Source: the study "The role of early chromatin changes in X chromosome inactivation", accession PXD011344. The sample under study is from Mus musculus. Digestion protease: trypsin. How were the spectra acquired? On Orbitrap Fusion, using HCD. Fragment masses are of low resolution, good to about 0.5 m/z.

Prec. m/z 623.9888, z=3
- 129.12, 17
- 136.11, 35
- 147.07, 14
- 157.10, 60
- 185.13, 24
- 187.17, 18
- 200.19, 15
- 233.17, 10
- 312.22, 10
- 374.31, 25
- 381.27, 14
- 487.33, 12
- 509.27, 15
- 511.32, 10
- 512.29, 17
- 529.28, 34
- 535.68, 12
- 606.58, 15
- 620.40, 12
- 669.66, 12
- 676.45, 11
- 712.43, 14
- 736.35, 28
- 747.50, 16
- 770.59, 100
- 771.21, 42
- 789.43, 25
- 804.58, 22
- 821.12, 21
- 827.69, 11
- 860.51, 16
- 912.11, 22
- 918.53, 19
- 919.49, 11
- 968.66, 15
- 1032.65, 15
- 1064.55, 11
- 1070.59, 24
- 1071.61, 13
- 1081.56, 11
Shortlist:
#1 KAQSNPYYNGPYLNLK (99%)
Mods: none; Elemental formula: C86H128N22O25; Monoisotopic mass: 1868.9421 Da; Precursor error: +1.3 ppm; Share of listed intensity explained: 35%; Bond coverage: 9 of 15; From protein: LIM domain only 7 (Lmo7, A0AAQ4VMW3); Location: 127-142; Protein's organism: Mus musculus
Marked peaks: 136.11 is immonium Y, 529.28 is b5, 789.43 is b7, 374.31 is y3, 804.58 is y7, 918.53 is y8, 512.29 is b5-NH3, 129.12 is y1-H2O, 747.50 is y6, 200.19 is b2, 147.07 is y1, 487.33 is y4, 1064.55 is y9-NH3, 919.49 is y8 M+1, 1081.56 is y9, 511.32 is b5-H2O